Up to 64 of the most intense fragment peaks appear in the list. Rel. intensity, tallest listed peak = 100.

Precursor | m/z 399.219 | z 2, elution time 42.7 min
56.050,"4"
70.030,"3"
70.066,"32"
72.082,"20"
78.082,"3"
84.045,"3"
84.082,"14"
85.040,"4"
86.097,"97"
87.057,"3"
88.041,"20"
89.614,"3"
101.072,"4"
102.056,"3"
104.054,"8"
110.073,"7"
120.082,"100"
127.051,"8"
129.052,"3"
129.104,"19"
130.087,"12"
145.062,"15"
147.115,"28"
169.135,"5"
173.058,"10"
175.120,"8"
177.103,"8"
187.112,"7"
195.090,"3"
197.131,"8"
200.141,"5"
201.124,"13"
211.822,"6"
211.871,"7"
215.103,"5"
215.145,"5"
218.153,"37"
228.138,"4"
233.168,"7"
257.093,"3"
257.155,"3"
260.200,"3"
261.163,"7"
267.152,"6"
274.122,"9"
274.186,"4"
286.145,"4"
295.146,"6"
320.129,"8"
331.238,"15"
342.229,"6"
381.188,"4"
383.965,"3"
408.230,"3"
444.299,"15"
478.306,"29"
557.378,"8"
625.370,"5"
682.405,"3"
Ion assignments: 84.08 = imm K-NH3, 86.10 = imm L/I, 88.04 = a1+, 120.08 = imm F, 129.10 = y1-H2O+, 130.09 = y1-NH3+, 145.06 = a2+, 147.12 = y1+, 173.06 = b2+, 200.14 = y2-H2O+, 201.12 = y2-NH3+, 218.15 = y2+, 233.17 = int FI-CO, 261.16 = int FI, 267.15 = int FF-CO, 295.15 = int FF, 320.13 = b3+, 331.24 = y3+, 478.31 = y4+, 682.41 = y6+
Interpretation: DGFFIAK (almost certain)
Intensity explained: 65%; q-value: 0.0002; Protein match: 28S rRNA (cytosine(4447)-C(5))-methyltransferase (NOP2, P46087); Location: 577-583; Precursor neutral mass: 796.423 Da; Termini: one end was not made by the enzyme

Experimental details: Taxonomy: Homo sapiens. Urea lysis, FASP trypsin digestion; nanoLC (EASY nLC 1200, 30 cm C18, 150 min gradient) on Q Exactive HF-X, data-dependent acquisition, HCD top 60. Recorded for this sample: strain: HK-2; material: cells. Proteins were digested with trypsin. How were the ions fragmented? By HCD.